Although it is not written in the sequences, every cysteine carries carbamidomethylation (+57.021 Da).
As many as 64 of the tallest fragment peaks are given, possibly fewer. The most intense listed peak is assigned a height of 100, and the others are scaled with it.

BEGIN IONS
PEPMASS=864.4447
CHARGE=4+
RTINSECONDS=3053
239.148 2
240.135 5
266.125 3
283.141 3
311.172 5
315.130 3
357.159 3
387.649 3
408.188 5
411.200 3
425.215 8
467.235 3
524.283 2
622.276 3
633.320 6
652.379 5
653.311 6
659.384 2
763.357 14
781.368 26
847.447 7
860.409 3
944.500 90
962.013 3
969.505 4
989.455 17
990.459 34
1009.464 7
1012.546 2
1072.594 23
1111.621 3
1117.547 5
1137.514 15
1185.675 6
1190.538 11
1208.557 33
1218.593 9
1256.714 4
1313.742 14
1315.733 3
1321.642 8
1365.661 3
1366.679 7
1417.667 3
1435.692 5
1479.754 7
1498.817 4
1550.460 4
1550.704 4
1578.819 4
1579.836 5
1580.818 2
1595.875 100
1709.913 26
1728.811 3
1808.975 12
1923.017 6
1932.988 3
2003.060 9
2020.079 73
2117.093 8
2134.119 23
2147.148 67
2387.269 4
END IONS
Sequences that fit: {"ECILHQPMQAINPNVNPGQGAIKPGMTAAQIR": "99%"}
Chemical formula: C147H244N46O44S3 | Precursor error: +1.9 ppm | Share of listed intensity explained: 72% | Bonds covered: 19 of 31
Annotated peaks: 659.384 [y6]; 847.447 [y8 +GM]; 944.500 [y9 +P]; 1072.594 [y10 +K]; 1185.675 [y11 +I]; 1256.714 [y12 +A]; 1313.742 [y13 +G]; 1498.817 [y15 +GQ]; 1595.875 [y16 +P]; 1709.913 [y17 +N]; 1808.975 [y18 +V]; 1923.017 [y19 +N]; 962.013 [y19 2+]; 2020.079 [y20 +P]; 2134.119 [y21 +N]; 653.311 [b5]; 781.368 [b6 +Q]; 1009.464 [b8 +PM]; 1137.514 [b9 +Q]; 1208.557 [b10 +A]; 1321.642 [b11 +I]; 1435.692 [b12 +N]; 2003.060 [y20-NH3]; 2117.093 [y21-NH3]; 763.357 [b6-H2O]; 860.409 [b7-H2O]; 1190.538 [b10-H2O]; 1417.667 [b12-H2O]; 1728.811 [b15-NH3]; 266.125 [internal-HQ]; 283.141 [internal-PGQ]; 311.172 [internal-PNV]; 357.159 [internal-QPM]; 411.200 [internal-PGQGA]; 425.215 [internal-NPNV]; 524.283 [internal-PGQGAI]

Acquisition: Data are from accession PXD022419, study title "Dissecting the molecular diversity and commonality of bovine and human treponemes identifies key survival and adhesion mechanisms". The sample: organism: Treponema phagedenis; material: cell pellet. Peptides were produced with trypsin as the protease. The instrument used was Q Exactive.